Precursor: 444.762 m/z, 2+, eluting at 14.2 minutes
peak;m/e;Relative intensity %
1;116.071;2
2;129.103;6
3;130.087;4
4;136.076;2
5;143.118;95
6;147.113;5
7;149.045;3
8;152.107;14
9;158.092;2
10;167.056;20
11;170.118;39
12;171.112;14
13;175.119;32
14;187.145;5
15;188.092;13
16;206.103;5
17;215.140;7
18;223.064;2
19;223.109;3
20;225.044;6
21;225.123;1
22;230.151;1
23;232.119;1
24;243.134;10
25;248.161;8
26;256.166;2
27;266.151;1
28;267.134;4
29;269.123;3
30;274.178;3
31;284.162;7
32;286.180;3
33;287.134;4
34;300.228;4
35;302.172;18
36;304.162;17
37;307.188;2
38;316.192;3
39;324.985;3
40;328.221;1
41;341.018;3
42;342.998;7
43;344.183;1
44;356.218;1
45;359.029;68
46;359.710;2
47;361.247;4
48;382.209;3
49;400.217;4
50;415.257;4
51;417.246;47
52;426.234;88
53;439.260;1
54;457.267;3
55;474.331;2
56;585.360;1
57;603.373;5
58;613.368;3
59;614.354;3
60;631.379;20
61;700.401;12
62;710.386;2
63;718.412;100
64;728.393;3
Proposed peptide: GLSK[hydroxyisobutyryl]IER - probable, 90%
Modifications: hydroxyisobutyrylation on K4 | Chemical formula: C38H69N11O13 | Monoisotopic mass: 887.5076 Da | Explained intensity: 55% | From protein: Sarcoplasmic/endoplasmic reticulum calcium ATPase 2 (Atp2a2, O55143) | Measured neutral mass: 887.509 Da | Residues whose order the peaks leave open: G1-L2
Annotation:
143.118	a2
158.092	y1-NH3
171.112	b2
175.119	y1
215.140	IE-CO internal
225.123	IE-H2O internal
230.151	a3
243.134	IE internal
274.178	SK[hydroxyisobutyryl]-CO internal
284.162	SK[hydroxyisobutyryl]-H2O internal
287.134	y2-NH3
300.228	K[hydroxyisobutyryl]I-CO internal
302.172	SK[hydroxyisobutyryl] internal
304.162	y2
307.188	y4-H2O++
316.192	y4++
328.221	K[hydroxyisobutyryl]I internal
359.710	y5++
400.217	y3-NH3
415.257	LSK[hydroxyisobutyryl] internal
417.246	y3
457.267	K[hydroxyisobutyryl]IE internal
585.360	b5
613.368	y4-H2O
614.354	y4-NH3
631.379	y4
700.401	y5-H2O
718.412	y5

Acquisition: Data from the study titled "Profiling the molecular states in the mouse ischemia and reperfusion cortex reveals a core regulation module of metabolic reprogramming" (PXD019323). Source species: Mus musculus. The proteins underwent trypsin digestion. Fragment spectra were generated by HCD and measured on Q Exactive Plus.